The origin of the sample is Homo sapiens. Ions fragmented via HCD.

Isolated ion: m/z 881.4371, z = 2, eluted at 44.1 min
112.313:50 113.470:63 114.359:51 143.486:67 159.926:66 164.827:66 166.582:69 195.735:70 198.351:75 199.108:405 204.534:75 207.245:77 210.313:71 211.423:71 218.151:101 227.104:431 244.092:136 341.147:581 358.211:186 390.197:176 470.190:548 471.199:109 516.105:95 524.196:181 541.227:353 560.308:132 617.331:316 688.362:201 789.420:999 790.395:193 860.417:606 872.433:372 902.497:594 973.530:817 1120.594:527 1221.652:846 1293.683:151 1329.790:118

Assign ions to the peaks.
mz,ion
218.151,y(2)
390.197,y(4)
560.308,y(6)
617.331,y(7)
688.362,y(8)
789.420,y(9)
902.497,y(10)
973.530,y(11)
1120.594,y(12)
1221.652,y(13)
227.104,b(2)
341.147,b(3)
470.190,b(4)
541.227,b(5)
524.196,b(5)-NH3
199.108,a(2)
872.433,precursor-H2O^2
244.092,internal EN

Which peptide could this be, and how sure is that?
PENEATFAITAGGIGDAK
Reliability: secure